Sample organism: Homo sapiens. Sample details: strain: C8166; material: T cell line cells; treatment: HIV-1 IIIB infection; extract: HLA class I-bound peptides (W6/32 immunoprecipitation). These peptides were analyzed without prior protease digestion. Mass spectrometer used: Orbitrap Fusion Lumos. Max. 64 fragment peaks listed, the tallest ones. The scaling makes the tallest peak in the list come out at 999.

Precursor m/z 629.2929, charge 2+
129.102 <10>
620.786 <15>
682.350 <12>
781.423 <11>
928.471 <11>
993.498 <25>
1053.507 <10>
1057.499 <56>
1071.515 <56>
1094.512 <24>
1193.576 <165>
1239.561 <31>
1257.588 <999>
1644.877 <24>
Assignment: AEM[Oxidation]EVKRESY
P(correct): 0.90
Also possible: none
Theoretical neutral mass: 1256.5707 Da
Error: +0.4 ppm
Intensity explained: 8%
Bonds covered: 3 of 9
Protein match: UBX domain-containing protein 4 (UBXN4, Q92575)
Protein's organism: Homo sapiens
Matched peaks: y8 = 1057.499, y8-CH4SO = 993.498, p-NH3++ = 620.786, y5 = 682.350, y6 = 781.423